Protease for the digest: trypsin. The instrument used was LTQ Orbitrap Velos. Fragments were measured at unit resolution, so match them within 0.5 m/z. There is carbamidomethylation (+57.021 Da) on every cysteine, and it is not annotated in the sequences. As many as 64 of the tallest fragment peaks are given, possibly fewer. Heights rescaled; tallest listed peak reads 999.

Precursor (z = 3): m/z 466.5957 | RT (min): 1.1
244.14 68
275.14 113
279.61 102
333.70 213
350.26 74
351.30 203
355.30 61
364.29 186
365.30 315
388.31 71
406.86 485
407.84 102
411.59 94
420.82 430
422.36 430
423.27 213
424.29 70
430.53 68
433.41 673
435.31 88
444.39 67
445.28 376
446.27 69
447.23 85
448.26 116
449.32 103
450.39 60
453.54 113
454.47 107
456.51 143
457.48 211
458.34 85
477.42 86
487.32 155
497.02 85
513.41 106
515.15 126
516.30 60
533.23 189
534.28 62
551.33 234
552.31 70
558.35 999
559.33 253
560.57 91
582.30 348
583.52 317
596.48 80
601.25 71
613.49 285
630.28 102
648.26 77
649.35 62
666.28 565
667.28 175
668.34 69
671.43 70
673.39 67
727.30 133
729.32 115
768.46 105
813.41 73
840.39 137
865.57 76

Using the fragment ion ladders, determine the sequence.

The neutral mass of the precursor (m/z 466.5957, 3+) is 1396.765 Da.

y ladder from the C-terminus, baseline water + proton = 19.018:
y2 275.14: +256.12 = tentatively K/Q + K/Q
y3 388.31: +113.17 = L/I
y4 445.28: +56.97 = G
y5 558.35: +113.07 = L/I
y6 671.43: +113.08 = L/I
y7 768.46: +97.03 = P
y8 865.57: +97.11 = P
Subtracting the last y ion from MH+: 532.20 = an unassigned stretch

The b ladder begins at 1.007 (a proton) and is read from the N-terminus:
b? 533.23: +532.22 = an unassigned stretch
b? 630.28: +97.05 = P
b? 727.30: +97.02 = P
b? 840.39: +113.09 = L/I

Result: <gap 532.22>PPLLGL<gap 256.12>, incomplete where a mass is shown. I and L are not distinguished.

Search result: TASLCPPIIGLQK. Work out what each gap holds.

TASLC(cam) accounts for the 532.22 gap (calc. 532.232).
QK accounts for the 256.12 gap (calc. 256.154).
The whole peptide comes to 1396.775 Da, against 1396.765 measured.

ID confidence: 0.99
Identified fragments: {"275.14": "y2", "364.29": "b7^2+", "388.31": "y3", "420.82": "b8^2+", "433.41": "y8^2+", "445.28": "y4", "446.27": "y4 isotope", "477.42": "b9^2+", "513.41": "y9^2+", "533.23": "b5", "534.28": "b5 isotope", "558.35": "y5", "559.33": "y5 isotope", "613.49": "y11^2+", "630.28": "b6", "671.43": "y6", "727.30": "b7", "768.46": "y7", "840.39": "b8", "865.57": "y8"}